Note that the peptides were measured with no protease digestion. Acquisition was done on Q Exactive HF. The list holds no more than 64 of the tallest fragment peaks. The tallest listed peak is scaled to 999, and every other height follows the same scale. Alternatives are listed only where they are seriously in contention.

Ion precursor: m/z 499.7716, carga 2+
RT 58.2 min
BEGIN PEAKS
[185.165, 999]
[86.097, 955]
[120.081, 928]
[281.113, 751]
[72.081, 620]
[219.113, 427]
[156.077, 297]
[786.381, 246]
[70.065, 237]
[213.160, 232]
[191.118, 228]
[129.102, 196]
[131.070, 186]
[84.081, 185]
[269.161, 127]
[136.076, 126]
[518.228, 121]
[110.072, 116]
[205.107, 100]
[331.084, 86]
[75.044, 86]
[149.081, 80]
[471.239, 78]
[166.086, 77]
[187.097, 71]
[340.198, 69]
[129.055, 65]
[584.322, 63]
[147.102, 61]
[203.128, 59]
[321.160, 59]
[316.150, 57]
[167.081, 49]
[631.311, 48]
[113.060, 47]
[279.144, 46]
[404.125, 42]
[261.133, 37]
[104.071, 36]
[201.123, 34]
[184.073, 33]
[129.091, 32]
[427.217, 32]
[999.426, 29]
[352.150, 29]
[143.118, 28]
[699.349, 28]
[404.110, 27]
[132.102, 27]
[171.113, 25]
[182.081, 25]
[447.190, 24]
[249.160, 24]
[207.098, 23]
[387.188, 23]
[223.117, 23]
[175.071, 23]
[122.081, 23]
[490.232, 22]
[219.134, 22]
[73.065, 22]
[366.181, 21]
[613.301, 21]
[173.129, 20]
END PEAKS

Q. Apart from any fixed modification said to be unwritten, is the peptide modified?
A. Negative.

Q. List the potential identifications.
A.
1. VISDIMALH, secure, 99%

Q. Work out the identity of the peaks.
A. 72.08 (immonium V), 86.10 (immonium L/I), 110.07 (immonium H), 156.08 (y(1)+), 173.13 (internal IS-CO), 185.17 (a(2)+), 201.12 (internal IS), 213.16 (b(2)+), 269.16 (y(2)+), 316.15 (internal ISD), 340.20 (y(3)+), 447.19 (internal SDIM), 471.24 (y(4)+), 584.32 (y(5)+), 699.35 (y(6)+), 786.38 (y(7)+)

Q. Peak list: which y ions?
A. y1, y2, y3, y4, y5, y6 and y7.

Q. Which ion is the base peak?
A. m/z 185.165, ion a(2)+, the first 2 residues (VI), charge 1+, minus CO.